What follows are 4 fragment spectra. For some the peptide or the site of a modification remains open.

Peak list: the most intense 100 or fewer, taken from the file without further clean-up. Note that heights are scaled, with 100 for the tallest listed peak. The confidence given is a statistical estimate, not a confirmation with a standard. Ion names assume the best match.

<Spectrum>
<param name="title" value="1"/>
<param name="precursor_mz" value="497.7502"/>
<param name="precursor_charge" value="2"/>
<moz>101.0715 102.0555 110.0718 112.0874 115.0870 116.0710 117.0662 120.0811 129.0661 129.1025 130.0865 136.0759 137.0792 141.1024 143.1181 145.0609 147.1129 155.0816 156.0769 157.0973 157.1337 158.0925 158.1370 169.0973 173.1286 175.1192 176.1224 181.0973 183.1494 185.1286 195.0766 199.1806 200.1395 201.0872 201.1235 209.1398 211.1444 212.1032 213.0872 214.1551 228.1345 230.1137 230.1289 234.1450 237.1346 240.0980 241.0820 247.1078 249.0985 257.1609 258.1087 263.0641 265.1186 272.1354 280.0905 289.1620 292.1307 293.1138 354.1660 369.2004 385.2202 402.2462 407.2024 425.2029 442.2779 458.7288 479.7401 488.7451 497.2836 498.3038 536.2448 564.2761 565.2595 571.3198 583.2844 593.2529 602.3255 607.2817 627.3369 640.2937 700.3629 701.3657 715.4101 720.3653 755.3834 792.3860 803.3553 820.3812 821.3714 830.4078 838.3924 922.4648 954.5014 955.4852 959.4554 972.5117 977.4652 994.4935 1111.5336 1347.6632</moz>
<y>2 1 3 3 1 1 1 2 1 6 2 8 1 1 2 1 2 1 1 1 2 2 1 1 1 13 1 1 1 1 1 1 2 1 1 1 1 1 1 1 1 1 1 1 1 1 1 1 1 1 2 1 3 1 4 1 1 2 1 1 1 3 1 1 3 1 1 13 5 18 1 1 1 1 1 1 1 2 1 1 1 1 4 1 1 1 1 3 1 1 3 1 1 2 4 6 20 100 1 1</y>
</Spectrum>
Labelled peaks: none
Candidates, best first: no reliable match

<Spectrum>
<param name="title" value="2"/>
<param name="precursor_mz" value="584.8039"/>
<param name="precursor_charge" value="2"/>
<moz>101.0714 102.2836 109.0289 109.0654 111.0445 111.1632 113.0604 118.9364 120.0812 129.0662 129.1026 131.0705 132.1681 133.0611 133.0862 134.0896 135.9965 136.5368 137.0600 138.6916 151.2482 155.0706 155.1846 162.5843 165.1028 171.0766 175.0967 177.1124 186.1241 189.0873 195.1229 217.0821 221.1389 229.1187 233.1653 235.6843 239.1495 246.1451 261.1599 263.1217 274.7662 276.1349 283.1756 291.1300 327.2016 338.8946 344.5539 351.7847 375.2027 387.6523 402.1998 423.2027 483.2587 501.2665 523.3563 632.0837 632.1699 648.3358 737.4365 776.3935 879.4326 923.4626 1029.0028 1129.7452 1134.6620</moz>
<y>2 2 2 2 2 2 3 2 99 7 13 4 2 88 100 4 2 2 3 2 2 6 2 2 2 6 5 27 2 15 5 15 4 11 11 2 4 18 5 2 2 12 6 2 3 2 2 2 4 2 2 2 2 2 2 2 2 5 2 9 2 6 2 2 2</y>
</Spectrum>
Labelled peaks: 133.0611 = y1, 246.1451 = y2, 217.0821 = b2, 402.1998 = b4, 501.2665 = b5, 648.3358 = b6, 776.3935 = b7, 923.4626 = b8, 229.1187 = y2-NH3, 375.2027 = y3-H2O, 483.2587 = b5-H2O, 189.0873 = a2, 186.1241 = int. GK, 233.1653 = int. FL-CO, 261.1599 = int. FL, 276.1349 = int. FQ, 423.2027 = int. FQF, 101.0714 = Imm-Q, 120.0812 = Imm-F
Candidates, best first: {"TDGKVFQFLN": "near certain"}

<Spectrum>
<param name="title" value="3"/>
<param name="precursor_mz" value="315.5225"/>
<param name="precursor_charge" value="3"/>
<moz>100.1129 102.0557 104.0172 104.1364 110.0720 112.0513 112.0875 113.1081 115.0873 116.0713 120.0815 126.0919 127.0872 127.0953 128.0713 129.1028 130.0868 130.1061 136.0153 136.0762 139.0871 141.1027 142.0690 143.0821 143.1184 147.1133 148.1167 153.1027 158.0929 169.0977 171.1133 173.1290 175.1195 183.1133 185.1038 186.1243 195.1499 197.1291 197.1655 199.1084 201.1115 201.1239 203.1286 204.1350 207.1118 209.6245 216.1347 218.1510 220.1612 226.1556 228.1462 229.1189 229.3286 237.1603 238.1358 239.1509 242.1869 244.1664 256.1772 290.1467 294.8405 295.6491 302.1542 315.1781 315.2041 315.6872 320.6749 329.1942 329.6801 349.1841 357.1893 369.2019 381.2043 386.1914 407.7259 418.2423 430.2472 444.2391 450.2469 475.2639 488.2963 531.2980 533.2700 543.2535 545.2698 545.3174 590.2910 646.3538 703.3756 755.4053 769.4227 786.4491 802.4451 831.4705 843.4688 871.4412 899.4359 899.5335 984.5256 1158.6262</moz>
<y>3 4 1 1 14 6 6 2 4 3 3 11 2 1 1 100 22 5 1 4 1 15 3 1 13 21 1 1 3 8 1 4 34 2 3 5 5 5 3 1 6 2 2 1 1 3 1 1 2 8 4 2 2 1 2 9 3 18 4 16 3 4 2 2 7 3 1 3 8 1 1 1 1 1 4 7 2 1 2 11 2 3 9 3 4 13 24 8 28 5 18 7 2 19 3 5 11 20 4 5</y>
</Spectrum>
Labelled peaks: 175.1195 = y1, 290.1467 = y2, 418.2423 = y3, 209.6245 = y3²⁺, 590.2910 = y4, 295.6491 = y4²⁺, 703.3756 = y5, 831.4705 = y6, 242.1869 = b2, 158.0929 = y1-NH3, 201.1115 = y3-NH3²⁺, 407.7259 = y6-NH3²⁺, 112.0875 = Imm-R-NH3
Candidates, best first: {"LKLD(+57.02)KDR": "toss-up", "LKLDK(+57.02)DR": "long shot"}
Too few site-determining ions to place the modification firmly.

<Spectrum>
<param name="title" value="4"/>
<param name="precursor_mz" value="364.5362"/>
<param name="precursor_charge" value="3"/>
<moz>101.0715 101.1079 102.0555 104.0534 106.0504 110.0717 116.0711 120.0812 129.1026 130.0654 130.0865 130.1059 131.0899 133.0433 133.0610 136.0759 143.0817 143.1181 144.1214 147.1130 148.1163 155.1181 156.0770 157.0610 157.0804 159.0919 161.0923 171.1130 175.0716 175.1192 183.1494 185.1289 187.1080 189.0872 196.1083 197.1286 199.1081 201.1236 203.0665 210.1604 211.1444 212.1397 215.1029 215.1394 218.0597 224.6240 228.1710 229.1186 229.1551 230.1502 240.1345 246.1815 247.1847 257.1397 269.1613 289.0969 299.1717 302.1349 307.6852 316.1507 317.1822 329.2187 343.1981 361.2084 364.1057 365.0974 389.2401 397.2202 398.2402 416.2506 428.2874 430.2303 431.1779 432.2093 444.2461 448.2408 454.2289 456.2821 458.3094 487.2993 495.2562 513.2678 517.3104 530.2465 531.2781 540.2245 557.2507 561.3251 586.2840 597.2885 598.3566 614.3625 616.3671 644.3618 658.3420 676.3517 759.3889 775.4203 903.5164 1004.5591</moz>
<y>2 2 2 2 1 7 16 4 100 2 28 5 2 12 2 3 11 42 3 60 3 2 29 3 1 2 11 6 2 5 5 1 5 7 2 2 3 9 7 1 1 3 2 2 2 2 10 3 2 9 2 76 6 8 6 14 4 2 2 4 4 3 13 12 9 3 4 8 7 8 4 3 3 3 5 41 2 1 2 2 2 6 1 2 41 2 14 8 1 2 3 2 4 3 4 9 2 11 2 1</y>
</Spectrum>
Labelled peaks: 147.1130 = y1, 246.1815 = y2, 361.2084 = y3, 448.2408 = y4, 224.6240 = y4²⁺, 561.3251 = y5, 676.3517 = y6, 775.4203 = y7, 903.5164 = y8, 1004.5591 = y9, 189.0872 = b2, 317.1822 = b3, 416.2506 = b4, 531.2781 = b5, 644.3618 = b6, 129.1026 = y1-H2O, 130.0865 = y1-NH3, 228.1710 = y2-H2O, 229.1551 = y2-NH3, 343.1981 = y3-H2O, 430.2303 = y4-H2O, 658.3420 = y6-H2O, 299.1717 = b3-H2O, 398.2402 = b4-H2O, 513.2678 = b5-H2O, 257.1397 = b5-H2O²⁺, 161.0923 = a2, 616.3671 = a6, 175.0716 = int. SD-CO, 187.1080 = int. VD-CO, 201.1236 = int. IS, 203.0665 = int. SD, 212.1397 = int. TK-H2O, 215.1029 = int. VD, 229.1186 = int. DI, 230.1502 = int. TK, 302.1349 = int. SDV, 316.1507 = int. DIS, 329.2187 = int. TKV, 431.1779 = int. DISD, 444.2461 = int. TKVD, 456.2821 = int. KVDI, 101.1079 = Imm-K, 130.1059 = y1-H2O iso1, 131.0899 = y1-NH3 iso1, 148.1163 = y1 iso1, 247.1847 = y2 iso1
Candidates, best first: {"STKVDISDVK": "near certain"}

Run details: Sample: Mus musculus. The enzyme used for digestion was trypsin. Analysis was carried out on Q Exactive HF. The software merged each recognised isotope cluster into one peak at charge 1.